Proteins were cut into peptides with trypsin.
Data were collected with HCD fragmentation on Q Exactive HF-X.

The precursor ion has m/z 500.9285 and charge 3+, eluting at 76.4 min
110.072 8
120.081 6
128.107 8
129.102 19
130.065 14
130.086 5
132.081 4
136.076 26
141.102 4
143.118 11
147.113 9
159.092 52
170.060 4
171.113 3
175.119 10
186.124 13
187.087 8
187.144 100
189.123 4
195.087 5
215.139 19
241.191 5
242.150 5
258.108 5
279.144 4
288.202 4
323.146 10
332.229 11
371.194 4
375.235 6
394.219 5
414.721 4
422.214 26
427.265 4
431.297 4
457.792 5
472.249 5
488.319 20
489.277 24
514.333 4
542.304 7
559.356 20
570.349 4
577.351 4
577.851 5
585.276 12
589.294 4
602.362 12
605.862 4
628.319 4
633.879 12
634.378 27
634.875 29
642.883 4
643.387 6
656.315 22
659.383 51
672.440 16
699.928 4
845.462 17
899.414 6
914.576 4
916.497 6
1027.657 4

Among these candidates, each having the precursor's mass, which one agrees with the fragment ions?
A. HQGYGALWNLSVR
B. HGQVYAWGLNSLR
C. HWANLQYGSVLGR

B (HGQVYAWGLNSLR).

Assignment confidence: secure, 99%
Annotated peaks: 175.119 [y1]; 288.202 [y2]; 375.235 [y3]; 489.277 [y4]; 602.362 [y5]; 659.383 [y6]; 845.462 [y7]; 916.497 [y8]; 195.087 [b2]; 323.146 [b3]; 422.214 [b4]; 585.276 [b5]; 656.315 [b6]; 899.414 [b8]; 472.249 [y4-NH3]; 414.721 [y7-NH3^2+]; 394.219 [a4]; 628.319 [a6]; 110.072 [imm(H)]; 136.076 [imm(Y)]; 159.092 [imm(W)]